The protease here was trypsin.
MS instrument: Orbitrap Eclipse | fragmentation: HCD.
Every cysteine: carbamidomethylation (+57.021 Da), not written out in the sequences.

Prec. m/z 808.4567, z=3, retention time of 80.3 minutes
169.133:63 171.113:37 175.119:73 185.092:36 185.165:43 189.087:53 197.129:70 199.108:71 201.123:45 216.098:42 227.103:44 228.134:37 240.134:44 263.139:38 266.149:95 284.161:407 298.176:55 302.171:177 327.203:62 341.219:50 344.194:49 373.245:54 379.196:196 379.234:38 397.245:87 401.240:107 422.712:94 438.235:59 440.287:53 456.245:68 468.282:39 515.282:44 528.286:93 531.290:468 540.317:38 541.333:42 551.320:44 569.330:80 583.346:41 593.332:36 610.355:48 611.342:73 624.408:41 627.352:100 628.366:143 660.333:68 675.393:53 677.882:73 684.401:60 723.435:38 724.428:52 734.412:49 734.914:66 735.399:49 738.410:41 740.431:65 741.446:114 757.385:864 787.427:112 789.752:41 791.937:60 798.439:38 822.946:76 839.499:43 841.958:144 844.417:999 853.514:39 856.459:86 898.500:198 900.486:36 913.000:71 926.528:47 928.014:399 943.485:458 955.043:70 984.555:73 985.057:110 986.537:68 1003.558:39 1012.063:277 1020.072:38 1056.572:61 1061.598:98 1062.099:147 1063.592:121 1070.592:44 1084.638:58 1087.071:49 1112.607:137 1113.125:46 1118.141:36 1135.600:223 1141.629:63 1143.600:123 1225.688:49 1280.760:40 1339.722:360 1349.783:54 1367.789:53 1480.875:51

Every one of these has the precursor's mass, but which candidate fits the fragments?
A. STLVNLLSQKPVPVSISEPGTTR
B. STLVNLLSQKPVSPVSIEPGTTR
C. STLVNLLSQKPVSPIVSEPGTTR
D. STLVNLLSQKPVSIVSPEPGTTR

Best fit: D
Compare the matched b and y ions: 22 for A, 25 for B, 25 for C and 31 for D.

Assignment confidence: 99%
Interpreted peaks: int. PV-CO = 169.133; y1 = 175.119; int. SP = 185.092; b2 = 189.087; int. PV = 197.129; int. PE-CO = 199.108; int. LS = 201.123; int. SQ = 216.098; int. PE = 227.103; int. NL = 228.134; y5^2+ = 266.149; b3-H2O = 284.161; b3 = 302.171; int. LVN = 327.203; int. NLL = 341.219; int. SQK = 344.194; a4 = 373.245; y7^2+ = 379.196; int. PVSI = 397.245; b4 = 401.240; y8^2+ = 422.712; int. LVNL = 440.287; b5 = 515.282; y5 = 531.290; int. PVSIVS = 583.346; b6-H2O = 610.355; b6-NH3 = 611.342; b6 = 628.366; y6 = 660.333; b13-H2O^2+ = 675.393; b13^2+ = 684.401; b7-H2O = 723.435; b7-NH3 = 724.428; y14^2+ = 734.412; y14^2+ M+1 = 734.914; b7 = 741.446; y7 = 757.385; y15^2+ = 798.439; y16^2+ = 841.958; y8 = 844.417; y17^2+ = 898.500; y9 = 943.485; y18^2+ = 955.043; y19-NH3^2+ = 1003.558; y19^2+ = 1012.063; y10 = 1056.572; y20^2+ = 1061.598; y20^2+ M+1 = 1062.099; b10 = 1084.638; y21^2+ = 1118.141; y11 = 1143.600; b12 = 1280.760; y13 = 1339.722; b13-H2O = 1349.783; b13 = 1367.789; b14 = 1480.875